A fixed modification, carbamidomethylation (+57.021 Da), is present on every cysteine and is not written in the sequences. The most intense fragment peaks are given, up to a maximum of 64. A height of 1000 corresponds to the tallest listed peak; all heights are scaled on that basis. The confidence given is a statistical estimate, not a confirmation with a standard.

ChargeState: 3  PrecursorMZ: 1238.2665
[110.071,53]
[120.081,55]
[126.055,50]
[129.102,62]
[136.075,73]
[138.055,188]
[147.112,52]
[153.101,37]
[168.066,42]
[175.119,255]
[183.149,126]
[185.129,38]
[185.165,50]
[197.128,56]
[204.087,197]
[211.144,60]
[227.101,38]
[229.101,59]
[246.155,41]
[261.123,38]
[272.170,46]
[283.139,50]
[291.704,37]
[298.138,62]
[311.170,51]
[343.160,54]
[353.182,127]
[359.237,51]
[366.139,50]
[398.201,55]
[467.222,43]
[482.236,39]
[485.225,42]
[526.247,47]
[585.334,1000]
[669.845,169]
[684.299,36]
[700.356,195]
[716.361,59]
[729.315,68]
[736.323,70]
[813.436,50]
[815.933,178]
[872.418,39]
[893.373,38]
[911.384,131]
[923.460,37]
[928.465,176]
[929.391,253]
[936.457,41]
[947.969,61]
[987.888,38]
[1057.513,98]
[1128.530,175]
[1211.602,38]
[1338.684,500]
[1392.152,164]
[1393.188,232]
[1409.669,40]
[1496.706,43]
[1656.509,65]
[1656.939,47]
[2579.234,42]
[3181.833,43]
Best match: AEPMPSASSAPPASSLYSSPVNSSAPLAEDIDPELAR as its M+1 isotope
How sure: favoured, 65%
Other contenders: AEPMPSASSAPPASSLYSSPVN(deam)SSAPLAEDIDPELAR, outside chance, 25%
Organism: Homo sapiens
Precursor neutral mass: 3711.778 Da (M+1 peak)
Matched peaks (best match):
[110.071,53] (none)
[120.081,55] (none)
[126.055,50] (none)
[129.102,62] (none)
[136.075,73] (Y immonium)
[138.055,188] (none)
[147.112,52] (none)
[153.101,37] (none)
[168.066,42] (none)
[175.119,255] (y1)
[183.149,126] (int(PL-CO))
[185.129,38] (int(LA))
[185.165,50] (none)
[197.128,56] (int(PV))
[204.087,197] (none)
[211.144,60] (int(PL))
[227.101,38] (int(EP))
[229.101,59] (int(PM))
[246.155,41] (y2)
[261.123,38] (none)
[272.170,46] (none)
[283.139,50] (none)
[291.704,37] (none)
[298.138,62] (b3)
[311.170,51] (int(PVN))
[343.160,54] (int(PSAS))
[353.182,127] (int(SAPP))
[359.237,51] (y3)
[366.139,50] (none)
[398.201,55] (int(SPVN))
[467.222,43] (none)
[482.236,39] (none)
[485.225,42] (none)
[526.247,47] (int(PLAED))
[585.334,1000] (y5)
[669.845,169] (y12²⁺)
[684.299,36] (b7)
[700.356,195] (y6)
[716.361,59] (none)
[729.315,68] (none)
[736.323,70] (none)
[813.436,50] (y7)
[815.933,178] (none)
[872.418,39] (none)
[893.373,38] (none)
[911.384,131] (b10-H2O)
[923.460,37] (none)
[928.465,176] (y8)
[929.391,253] (b10)
[936.457,41] (none)
[947.969,61] (none)
[987.888,38] (none)
[1057.513,98] (y9)
[1128.530,175] (none)
[1211.602,38] (none)
[1338.684,500] (y12)
[1392.152,164] (none)
[1393.188,232] (none)
[1409.669,40] (none)
[1496.706,43] (none)
[1656.509,65] (none)
[1656.939,47] (none)
[2579.234,42] (none)
[3181.833,43] (none)

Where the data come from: The sample was prepared from Homo sapiens. Experimental condition: strain: primary erythroid progenitor (CFU-E) cells; material: whole cell lysate; clinical group: healthy donor; treatment: unstimulated, growth factor deprived; method: label-free LC-MS/MS, Q Exactive. The proteins had been digested by trypsin. The experiment used HCD for fragmentation.